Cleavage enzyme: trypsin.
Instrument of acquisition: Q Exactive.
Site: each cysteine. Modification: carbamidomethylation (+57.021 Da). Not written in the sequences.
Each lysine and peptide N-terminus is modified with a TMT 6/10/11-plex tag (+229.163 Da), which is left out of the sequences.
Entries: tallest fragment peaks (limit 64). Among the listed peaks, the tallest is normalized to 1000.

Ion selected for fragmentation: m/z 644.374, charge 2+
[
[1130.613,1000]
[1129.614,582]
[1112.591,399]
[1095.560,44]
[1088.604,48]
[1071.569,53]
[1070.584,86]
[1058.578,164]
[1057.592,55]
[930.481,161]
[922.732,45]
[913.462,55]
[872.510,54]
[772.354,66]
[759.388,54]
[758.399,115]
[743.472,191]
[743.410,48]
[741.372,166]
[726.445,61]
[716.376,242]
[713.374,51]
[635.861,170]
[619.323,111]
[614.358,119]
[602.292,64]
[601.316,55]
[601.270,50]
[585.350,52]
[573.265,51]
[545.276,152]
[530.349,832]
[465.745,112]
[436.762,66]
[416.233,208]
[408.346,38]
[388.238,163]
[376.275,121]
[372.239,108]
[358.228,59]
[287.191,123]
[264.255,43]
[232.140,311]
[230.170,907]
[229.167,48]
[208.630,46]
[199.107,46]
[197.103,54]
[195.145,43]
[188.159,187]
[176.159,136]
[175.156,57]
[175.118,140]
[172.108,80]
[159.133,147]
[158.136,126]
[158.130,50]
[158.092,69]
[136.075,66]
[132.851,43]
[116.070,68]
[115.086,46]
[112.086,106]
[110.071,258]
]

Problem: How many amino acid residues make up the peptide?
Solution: 8 residues.

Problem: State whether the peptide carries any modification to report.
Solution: Negative.

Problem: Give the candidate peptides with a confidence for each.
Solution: GEEGRPGK
Reliability: 0.99
Alternative assignments: none in contention

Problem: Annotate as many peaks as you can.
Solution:
y1	376.28
y3	530.35
y5	743.47
y5^2	372.24
y6	872.51
y6^2	436.76
b1	287.19
b2	416.23
b3	545.28
b4	602.29
b5	758.40
y5-17	726.45
b5-17	741.37
a2	388.24
prec-17^2	635.86
R-17 immonium	112.09
tag ion	230.17

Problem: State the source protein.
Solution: Chromodomain-helicase-DNA-binding protein 4 (CHD4, Q14839), residues 680 to 687.

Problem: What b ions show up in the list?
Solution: b1, b2, b3, b4 and b5.

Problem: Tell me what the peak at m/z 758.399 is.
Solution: Ion b5 is the peak at m/z 758.399: the first 5 residues (GEEGR), charge 1+.